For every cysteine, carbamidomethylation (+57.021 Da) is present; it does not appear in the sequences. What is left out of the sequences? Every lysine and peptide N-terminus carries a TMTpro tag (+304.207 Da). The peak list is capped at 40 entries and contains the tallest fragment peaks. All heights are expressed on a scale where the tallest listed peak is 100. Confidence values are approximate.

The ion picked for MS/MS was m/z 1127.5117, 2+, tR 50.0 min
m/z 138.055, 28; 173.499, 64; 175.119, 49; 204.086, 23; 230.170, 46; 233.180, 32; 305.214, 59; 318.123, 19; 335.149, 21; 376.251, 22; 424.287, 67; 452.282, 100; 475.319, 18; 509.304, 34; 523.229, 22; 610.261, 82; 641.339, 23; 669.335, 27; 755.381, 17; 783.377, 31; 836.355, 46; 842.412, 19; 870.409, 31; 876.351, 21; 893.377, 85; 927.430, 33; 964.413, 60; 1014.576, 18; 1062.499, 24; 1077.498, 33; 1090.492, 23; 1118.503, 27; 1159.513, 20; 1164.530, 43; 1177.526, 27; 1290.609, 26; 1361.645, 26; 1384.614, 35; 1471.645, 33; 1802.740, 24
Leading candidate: FGCNSGYSLAGPESSTCR (confident, 99%)
Chemical formula: C87[13C]7H145N25[15N]2O33S2; Calculated mass: 2253.0115 Da; Explained intensity: 83%; Bonds covered: 15 of 17; Order taken from the database: P12-E13, S15-T16
Matched peaks: y1 175.119, y2 335.149, y4 523.229, y5 610.261, y7 836.355, y8 893.377, y9 964.413, y10 1077.498, y11 1164.530, y13 1384.614, y14 1471.645, y17 1802.740, b1 452.282, b2 509.304, b3 669.335, b4 783.377, b5 870.409, b6 927.430, b7 1090.492, b8 1177.526, b9 1290.609, b10 1361.645, y2-NH3 318.123, y8-NH3 876.351, b8-H2O 1159.513, a1 424.287, a3 641.339, a4 755.381, a5 842.412, a7 1062.499, precursor-H2O++ 1118.503, intact tag 305.214

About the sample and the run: The biological source of the sample is Rattus norvegicus. The enzyme used for digestion was trypsin. The fragmentation method was HCD, and the measurements were made on Orbitrap Fusion.